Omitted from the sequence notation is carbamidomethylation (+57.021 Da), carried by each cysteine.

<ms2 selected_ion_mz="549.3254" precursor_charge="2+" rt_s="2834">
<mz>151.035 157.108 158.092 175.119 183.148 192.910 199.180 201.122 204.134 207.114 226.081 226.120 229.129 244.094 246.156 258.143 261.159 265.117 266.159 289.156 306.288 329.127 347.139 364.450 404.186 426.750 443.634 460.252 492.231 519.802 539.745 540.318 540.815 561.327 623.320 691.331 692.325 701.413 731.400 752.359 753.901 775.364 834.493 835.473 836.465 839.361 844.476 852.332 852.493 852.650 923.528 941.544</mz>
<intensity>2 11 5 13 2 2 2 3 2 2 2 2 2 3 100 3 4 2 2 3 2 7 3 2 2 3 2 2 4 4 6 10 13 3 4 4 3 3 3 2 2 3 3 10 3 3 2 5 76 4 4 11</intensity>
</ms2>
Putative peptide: RPLLVGTDAR
ID confidence: near certain, 99%
Also possible: none found
PTMs: none
Calculated mass: 1096.6353 Da
Matched intensity: 70%
Cleavages seen: 4 of 9
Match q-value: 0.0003
Protein: Uncharacterized protein aq_054 (aq_054, O66466)
Measured neutral mass: 1096.636 Da
Order not shown by the fragments: P2-L3, L4-D8
Annotated peaks:
157.108,y1-18
158.092,y1-17
175.119,y1
229.129,y2-17
246.156,y2
258.143,int VGT
426.750,b8^2
540.318,parent-18^2
540.815,parent-17^2
731.400,y7
835.473,b8-17
852.493,b8
923.528,b9
941.544,y9

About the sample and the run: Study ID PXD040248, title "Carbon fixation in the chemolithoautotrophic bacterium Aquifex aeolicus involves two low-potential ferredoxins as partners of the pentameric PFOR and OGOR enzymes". The sample comes from Aquifex aeolicus. Sample conditions: strain: VF5; material: cells; medium: SME mineral medium with thiosulfate under H2/CO2; time: late exponential phase; extract: total protein extract (5% SDS), S-Trap digestion. The protein sample was treated with trypsin for digestion. The instrument was Q Exactive, and the fragmentation method was HCD.